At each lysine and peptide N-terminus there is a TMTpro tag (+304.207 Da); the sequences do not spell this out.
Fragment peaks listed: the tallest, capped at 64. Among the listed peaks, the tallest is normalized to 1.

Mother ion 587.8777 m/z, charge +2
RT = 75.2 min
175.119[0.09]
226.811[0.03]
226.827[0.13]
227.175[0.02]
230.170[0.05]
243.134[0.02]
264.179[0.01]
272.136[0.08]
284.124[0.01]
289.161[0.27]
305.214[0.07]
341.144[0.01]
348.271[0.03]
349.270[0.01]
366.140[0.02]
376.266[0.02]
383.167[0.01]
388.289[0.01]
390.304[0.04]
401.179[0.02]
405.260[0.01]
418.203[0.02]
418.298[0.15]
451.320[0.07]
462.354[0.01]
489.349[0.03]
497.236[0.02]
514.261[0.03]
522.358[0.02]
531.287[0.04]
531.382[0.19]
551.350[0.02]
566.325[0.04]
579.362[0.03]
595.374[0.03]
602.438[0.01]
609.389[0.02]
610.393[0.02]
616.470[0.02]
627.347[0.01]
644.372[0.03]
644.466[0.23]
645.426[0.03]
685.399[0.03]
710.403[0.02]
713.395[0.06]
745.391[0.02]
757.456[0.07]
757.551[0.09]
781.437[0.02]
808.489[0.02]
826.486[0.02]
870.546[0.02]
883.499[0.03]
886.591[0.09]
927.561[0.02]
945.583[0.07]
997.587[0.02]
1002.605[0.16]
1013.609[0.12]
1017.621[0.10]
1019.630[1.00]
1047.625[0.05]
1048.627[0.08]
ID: LLILENR
Reliability: very likely
Other candidates: IILIENR, long shot
The sequence fits with Ile and with Leu.
PTMs: only the fixed ones
Chemical formula: C47[13C]7H96N12[15N]2O14
Calculated monoisotopic mass: 1173.7406 Da
Intensity explained: 38%
Source protein: Hypothetical abductin-like protein (Bd0416, Q6MQP4)
Location: 6-12
Taxon: Bdellovibrio bacteriovorus
Precursor neutral mass: 1173.741 Da
Order not shown by the fragments: none
Interpreted peaks for the first candidate: 175.119 (y(1)); 272.136 (y(2)-NH3); 289.161 (y(2)); 305.214 (whole tag); 390.304 (a(1)); 401.179 (y(3)-NH3); 418.203 (y(3)); 418.298 (b(1)); 514.261 (y(4)-NH3); 531.287 (y(4)); 531.382 (b(2)); 579.362 (prec-NH3^2); 616.470 (a(3)); 627.347 (y(5)-NH3); 644.372 (y(5)); 644.466 (b(3)); 757.456 (y(6)); 757.551 (b(4)); 886.591 (b(5))

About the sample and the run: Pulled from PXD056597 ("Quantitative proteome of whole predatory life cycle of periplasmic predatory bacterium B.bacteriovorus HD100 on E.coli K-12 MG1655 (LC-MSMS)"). The sample is from Bdellovibrio bacteriovorus HD100. Experimental condition: strain: HD100 and K-12 MG1655; material: cell pellet; genotype: wild type; medium: Ca/HEPES buffer. Proteins were subjected to digestion with trypsin. Instrument of acquisition: Orbitrap Fusion Lumos.